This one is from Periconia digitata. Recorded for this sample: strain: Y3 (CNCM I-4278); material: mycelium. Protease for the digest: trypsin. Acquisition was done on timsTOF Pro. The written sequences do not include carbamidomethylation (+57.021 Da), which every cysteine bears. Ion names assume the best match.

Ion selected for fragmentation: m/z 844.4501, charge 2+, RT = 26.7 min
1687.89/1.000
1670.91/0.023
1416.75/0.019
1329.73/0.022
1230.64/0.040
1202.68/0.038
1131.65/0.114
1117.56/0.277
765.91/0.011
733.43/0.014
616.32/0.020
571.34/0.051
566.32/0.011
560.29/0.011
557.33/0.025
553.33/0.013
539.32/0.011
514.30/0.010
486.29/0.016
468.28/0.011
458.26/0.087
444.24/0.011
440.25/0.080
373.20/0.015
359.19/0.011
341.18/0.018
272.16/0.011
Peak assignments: [(514.30, "y4"), (1117.56, "y9"), (1230.64, "y10"), (1329.73, "y11"), (1416.75, "y12"), (272.16, "b3"), (359.19, "b4"), (458.26, "b5"), (571.34, "b6"), (444.24, "y7-18^2"), (341.18, "b4-18"), (440.25, "b5-18"), (553.33, "b6-18"), (1687.89, "prec")]
Candidates, best first:
- SAISVIPDEYVRPNK | 0.90
Modifications: none; Chemical formula: C75H122N20O24; Backbone bonds with an ion: 5 of 14; Species: Periconia digitata; Precursor neutral mass: 1686.886 Da; Order not fixed by the main ion series: S1-I3, P7-V11, R12-K15